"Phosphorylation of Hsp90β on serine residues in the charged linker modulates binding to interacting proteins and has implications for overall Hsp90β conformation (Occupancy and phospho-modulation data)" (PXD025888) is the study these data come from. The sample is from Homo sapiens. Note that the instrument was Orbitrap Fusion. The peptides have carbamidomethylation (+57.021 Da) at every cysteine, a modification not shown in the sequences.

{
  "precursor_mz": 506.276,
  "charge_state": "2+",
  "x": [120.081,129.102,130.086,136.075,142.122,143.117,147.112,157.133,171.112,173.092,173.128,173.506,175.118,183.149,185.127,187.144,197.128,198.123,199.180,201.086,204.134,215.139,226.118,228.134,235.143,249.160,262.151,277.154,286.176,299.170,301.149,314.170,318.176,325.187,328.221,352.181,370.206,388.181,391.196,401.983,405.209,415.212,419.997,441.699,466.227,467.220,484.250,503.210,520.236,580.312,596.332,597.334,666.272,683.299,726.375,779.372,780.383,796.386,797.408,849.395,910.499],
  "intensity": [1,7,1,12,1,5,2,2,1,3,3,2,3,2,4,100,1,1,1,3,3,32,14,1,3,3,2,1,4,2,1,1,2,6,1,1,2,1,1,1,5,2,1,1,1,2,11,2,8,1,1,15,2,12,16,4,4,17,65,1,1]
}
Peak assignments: 173.09 (int AE-CO), 185.13 (y1), 187.14 (a2), 197.13 (b2-H2O), 201.09 (int AE), 215.14 (b2), 228.13 (int IN), 286.18 (b3), 299.17 (y2), 314.17 (int LAE), 370.21 (y3), 467.22 (y4-NH3), 484.25 (y4), 580.31 (y5-NH3), 597.33 (y5), 726.38 (y6), 780.38 (y7-NH3), 797.41 (y7), 910.50 (y8)
ID: TLAEINANR[+10.0083] (confident)
Monoisotopic mass: 1010.5384 Da
Matched intensity: 65%
Bond coverage: 8 of 8
Measured neutral mass: 1010.537 Da
Stretches of unproven order: none